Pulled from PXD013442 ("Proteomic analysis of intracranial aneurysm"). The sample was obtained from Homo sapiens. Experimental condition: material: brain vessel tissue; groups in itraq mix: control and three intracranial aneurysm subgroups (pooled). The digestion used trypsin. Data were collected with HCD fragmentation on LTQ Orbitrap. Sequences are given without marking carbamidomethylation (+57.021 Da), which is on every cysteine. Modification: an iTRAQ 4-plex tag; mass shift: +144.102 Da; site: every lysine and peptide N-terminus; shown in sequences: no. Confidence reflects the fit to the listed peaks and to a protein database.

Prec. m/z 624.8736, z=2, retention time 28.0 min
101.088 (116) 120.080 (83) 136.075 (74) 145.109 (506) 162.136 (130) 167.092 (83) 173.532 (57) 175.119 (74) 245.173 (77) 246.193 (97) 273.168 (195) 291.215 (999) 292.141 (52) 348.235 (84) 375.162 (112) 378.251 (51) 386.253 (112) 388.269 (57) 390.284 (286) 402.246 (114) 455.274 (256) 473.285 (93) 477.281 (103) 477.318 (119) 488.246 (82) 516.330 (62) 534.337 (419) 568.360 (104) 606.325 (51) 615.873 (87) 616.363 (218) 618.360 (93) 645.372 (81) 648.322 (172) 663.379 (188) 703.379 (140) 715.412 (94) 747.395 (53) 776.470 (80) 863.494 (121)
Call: QISLEGSVK (almost certain)
Modifications: only the fixed ones
Chemical formula: C49[13C]6H97N13[15N]2O17
Error: -0.2 ppm
Intensity explained: 69%
Bond coverage: 8 of 8
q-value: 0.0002
From protein: Caveolae-associated protein 2 (CAVIN2, O95810)
Protein's organism: Homo sapiens
Precursor neutral mass: 1247.733 Da
Order not shown by the fragments: none
Peak identities: 291.215 [y1]; 390.284 [y2]; 477.318 [y3]; 534.337 [y4]; 663.379 [y5]; 776.470 [y6]; 863.494 [y7]; 273.168 [b1]; 386.253 [b2]; 473.285 [b3]; 715.412 [b5]; 516.330 [y4-H2O]; 645.372 [y5-H2O]; 455.274 [b3-H2O]; 568.360 [b4-H2O]; 245.173 [a1]; 615.873 [p-H2O^2]; 616.363 [p-NH3^2]; 145.109 [cleaved tag]